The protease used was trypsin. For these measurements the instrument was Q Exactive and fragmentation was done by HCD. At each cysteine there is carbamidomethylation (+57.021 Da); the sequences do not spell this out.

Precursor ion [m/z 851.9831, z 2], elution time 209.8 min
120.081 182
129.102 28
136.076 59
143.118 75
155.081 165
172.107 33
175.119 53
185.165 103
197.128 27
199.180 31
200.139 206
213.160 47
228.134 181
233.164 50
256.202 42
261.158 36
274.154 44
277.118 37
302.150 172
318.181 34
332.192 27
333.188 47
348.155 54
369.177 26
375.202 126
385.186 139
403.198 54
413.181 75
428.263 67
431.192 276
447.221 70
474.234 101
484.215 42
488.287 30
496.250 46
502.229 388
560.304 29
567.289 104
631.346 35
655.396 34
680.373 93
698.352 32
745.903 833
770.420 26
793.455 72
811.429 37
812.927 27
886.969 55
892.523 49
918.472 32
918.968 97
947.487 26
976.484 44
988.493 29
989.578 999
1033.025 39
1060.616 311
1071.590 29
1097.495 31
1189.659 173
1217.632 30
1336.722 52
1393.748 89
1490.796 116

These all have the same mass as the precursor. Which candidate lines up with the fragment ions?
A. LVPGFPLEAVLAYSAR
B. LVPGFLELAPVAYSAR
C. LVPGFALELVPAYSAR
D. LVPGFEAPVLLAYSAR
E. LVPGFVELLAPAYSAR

LVPGFEAPVLLAYSAR, labeled D.

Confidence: secure
Labelled peaks:
| m/z | ion |
|---|---|
| 175.119 | y1 |
| 333.188 | y3 |
| 496.250 | y4 |
| 567.289 | y5 |
| 680.373 | y6 |
| 793.455 | y7 |
| 892.523 | y8 |
| 989.578 | y9 |
| 1060.616 | y10 |
| 1189.659 | y11 |
| 1336.722 | y12 |
| 1393.748 | y13 |
| 1490.796 | y14 |
| 745.903 | y14(2+) |
| 213.160 | b2 |
| 811.429 | b8 |
| 185.165 | a2 |
| 155.081 | internal-PG |
| 197.128 | internal-VP |
| 277.118 | internal-FE |
| 302.150 | internal-PGF |
| 348.155 | internal-FEA |
| 431.192 | internal-PGFE |
| 502.229 | internal-PGFEA |
| 120.081 | immonium F |
| 136.076 | immonium Y |